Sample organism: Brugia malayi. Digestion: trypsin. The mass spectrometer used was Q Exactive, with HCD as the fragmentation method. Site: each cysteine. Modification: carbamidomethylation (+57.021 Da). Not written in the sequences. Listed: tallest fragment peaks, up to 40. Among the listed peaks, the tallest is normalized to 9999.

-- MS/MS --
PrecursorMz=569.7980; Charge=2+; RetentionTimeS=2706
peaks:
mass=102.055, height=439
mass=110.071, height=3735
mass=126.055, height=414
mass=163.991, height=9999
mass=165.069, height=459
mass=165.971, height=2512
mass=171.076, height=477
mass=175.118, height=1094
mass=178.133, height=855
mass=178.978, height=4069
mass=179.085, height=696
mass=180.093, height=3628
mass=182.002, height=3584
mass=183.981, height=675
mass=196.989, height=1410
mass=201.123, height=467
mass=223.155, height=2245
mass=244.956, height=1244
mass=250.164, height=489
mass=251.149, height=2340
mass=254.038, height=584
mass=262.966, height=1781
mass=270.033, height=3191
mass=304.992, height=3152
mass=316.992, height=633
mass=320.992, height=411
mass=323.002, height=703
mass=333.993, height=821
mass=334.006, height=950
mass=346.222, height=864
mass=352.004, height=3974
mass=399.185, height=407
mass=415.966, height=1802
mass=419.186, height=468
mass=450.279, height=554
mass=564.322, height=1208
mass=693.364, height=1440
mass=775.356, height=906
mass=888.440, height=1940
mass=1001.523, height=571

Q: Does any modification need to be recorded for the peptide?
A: No modification to report.

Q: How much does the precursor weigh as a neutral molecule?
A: 1137.581 Da; that is (m/z − 1.00728) times 2.

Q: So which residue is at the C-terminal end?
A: Arginine (R).

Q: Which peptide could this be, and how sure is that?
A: {"HLIGIADEDR": "99%"}

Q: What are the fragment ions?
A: 110.071 (imm(H)), 251.149 (b2), 223.155 (a2), 888.440 (y8), 175.118 (y1), 775.356 (y7), 346.222 (b3-H2O), 1001.523 (y9), 419.186 (y3), 102.055 (imm(E))

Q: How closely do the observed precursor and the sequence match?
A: m/z calculated: 569.7962. Resulting error: +3.2 ppm.

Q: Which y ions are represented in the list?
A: y1, y3, y7, y8 and y9.

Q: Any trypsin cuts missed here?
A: No, none.

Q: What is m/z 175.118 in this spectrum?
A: m/z 175.118 is identified as y1, representing the last residue (R), charge 1+.